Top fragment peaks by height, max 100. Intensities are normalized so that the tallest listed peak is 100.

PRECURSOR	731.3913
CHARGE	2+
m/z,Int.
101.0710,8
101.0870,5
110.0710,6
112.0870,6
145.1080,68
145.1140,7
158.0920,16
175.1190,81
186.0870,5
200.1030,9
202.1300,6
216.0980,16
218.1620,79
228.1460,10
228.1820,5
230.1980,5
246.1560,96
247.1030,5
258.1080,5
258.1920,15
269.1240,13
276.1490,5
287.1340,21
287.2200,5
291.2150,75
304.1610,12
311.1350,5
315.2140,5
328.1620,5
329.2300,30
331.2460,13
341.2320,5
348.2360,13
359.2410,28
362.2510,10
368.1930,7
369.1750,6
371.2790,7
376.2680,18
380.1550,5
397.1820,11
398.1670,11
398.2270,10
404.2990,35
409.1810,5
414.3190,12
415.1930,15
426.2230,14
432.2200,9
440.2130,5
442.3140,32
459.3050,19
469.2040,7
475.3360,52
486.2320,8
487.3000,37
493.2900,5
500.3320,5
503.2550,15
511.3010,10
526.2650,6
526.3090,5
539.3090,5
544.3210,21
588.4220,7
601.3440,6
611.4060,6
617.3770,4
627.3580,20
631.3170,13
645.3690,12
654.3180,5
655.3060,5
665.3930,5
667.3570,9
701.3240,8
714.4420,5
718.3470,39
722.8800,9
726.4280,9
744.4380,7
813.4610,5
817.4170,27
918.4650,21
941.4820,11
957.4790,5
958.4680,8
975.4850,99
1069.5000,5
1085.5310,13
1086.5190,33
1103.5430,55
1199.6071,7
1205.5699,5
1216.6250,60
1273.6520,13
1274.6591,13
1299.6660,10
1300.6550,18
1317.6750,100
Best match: [iTRAQ4plex]-TLQGTVSQAQER, 99%
Molecular formula: C57[13C]3H104N19[15N]O22; Share of listed intensity explained: 59%; Protein match: Rab GTPase-binding effector protein 2 (Rabep2, Q91WG2)
Assignments:
* 175.1190 = y1
* 304.1610 = y2
* 432.2200 = y3
* 503.2550 = y4
* 631.3170 = y5
* 718.3470 = y6
* 817.4170 = y7
* 918.4650 = y8
* 975.4850 = y9
* 1103.5430 = y10
* 1216.6250 = y11
* 246.1560 = b1
* 359.2410 = b2
* 487.3000 = b3
* 544.3210 = b4
* 645.3690 = b5
* 744.4380 = b6
* 158.0920 = y1-NH3
* 287.1340 = y2-NH3
* 415.1930 = y3-NH3
* 486.2320 = y4-NH3
* 701.3240 = y6-NH3
* 957.4790 = y9-H2O
* 1085.5310 = y10-H2O
* 1086.5190 = y10-NH3
* 1199.6071 = y11-NH3
* 341.2320 = b2-H2O
* 526.3090 = b4-H2O
* 627.3580 = b5-H2O
* 726.4280 = b6-H2O
* 813.4610 = b7-H2O
* 218.1620 = a1
* 331.2460 = a2
* 459.3050 = a3
* 617.3770 = a5
* 722.8800 = p-NH3²⁺
* 186.0870 = internal QG
* 200.1030 = internal QA
* 216.0980 = internal SQ
* 258.1080 = internal QE
* 328.1620 = internal QAQ
* 101.0710 = imm(Q)
* 112.0870 = imm(R-NH3)
* 145.1080 = tag ion

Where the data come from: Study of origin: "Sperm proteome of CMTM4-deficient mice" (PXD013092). The analysed material came from Mus musculus. Sample details: material: sperm; itraq mix: Cmtm4 knockout and wild type. Proteins were digested with trypsin. Acquisition was done on Q Exactive.